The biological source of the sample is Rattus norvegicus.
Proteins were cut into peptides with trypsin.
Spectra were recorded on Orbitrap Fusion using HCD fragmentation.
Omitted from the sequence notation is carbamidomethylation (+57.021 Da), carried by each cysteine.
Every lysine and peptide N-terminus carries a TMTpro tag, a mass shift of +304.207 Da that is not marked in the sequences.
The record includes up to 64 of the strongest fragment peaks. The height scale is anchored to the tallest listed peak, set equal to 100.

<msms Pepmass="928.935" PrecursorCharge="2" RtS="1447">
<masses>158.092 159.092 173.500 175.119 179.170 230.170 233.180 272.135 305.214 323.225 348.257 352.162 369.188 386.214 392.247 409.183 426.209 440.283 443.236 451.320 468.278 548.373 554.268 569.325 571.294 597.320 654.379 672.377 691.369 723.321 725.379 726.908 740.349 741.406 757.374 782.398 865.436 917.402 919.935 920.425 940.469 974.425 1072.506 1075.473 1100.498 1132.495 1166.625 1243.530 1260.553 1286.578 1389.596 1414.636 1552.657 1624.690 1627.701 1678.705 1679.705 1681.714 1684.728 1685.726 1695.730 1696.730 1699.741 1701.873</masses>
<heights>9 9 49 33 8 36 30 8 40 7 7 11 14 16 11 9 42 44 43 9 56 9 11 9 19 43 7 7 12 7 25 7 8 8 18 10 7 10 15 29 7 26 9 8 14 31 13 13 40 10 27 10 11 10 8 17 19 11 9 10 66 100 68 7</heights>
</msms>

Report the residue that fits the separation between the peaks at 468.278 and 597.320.
Gap 129.042: glutamate (E), residue mass 129.043.

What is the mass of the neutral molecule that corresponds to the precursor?
1855.855 Da, obtained as 2 × (m/z − 1.00728).

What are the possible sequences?
YEQGTGCWQGPNR
ID confidence: secure

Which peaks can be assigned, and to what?
158.092  y1-NH3
159.092  immonium W
175.119  y1
272.135  y2-NH3
305.214  intact tag
369.188  y3-NH3
386.214  y3
426.209  y4-NH3
440.283  a1
443.236  y4
468.278  b1
554.268  y5-NH3
569.325  a2
571.294  y5
597.320  b2
725.379  b3
740.349  y6-NH3
757.374  y6
782.398  b4
865.436  b5-H2O
917.402  y7
919.935  p-H2O 2+
920.425  p-NH3 2+
940.469  b6
974.425  y8
1072.506  a7
1075.473  y9
1100.498  b7
1132.495  y10
1243.530  y11-NH3
1260.553  y11
1286.578  b8
1389.596  y12
1414.636  b9